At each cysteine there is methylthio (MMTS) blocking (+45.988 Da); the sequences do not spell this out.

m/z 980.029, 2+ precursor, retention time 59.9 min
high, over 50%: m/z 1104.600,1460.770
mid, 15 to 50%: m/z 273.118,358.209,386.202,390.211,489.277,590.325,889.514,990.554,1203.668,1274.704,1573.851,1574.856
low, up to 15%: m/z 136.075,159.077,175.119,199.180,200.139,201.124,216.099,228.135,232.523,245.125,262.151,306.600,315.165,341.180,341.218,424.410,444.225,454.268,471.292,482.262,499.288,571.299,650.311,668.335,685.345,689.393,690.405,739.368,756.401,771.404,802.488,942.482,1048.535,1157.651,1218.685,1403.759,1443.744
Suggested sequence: ASNLLGEAVNTSLVTVQSR
Confidence: 99%
Modifications: none
Molecular formula: C82H143N25O30
Explained intensity: 87%
Species: Diaphorina citri
Order not shown by the fragments: A1-S2
Annotated peaks: 159.077 b2, 175.119 y1, 200.139 internal NL-CO, 201.124 internal SL, 216.099 internal NT, 228.135 internal NL, 245.125 a3, 262.151 y2, 273.118 b3, 315.165 internal SNL, 341.218 internal NLL, 358.209 a4, 386.202 b4, 390.211 y3, 471.292 a5, 482.262 b5-NH3, 489.277 y4, 499.288 b5, 590.325 y5, 668.335 b7-NH3, 685.345 b7, 689.393 y6, 739.368 b8-NH3, 756.401 b8, 802.488 y7, 889.514 y8, 990.554 y9, 1104.600 y10, 1203.668 y11, 1274.704 y12, 1403.759 y13, 1443.744 y14-NH3, 1460.770 y14, 1573.851 y15, 1574.856 y15 M+1

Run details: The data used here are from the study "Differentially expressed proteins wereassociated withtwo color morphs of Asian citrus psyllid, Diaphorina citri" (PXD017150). Sample source (organism): Diaphorina citri. The proteins were cleaved with trypsin. Spectra were acquired on Q Exactive.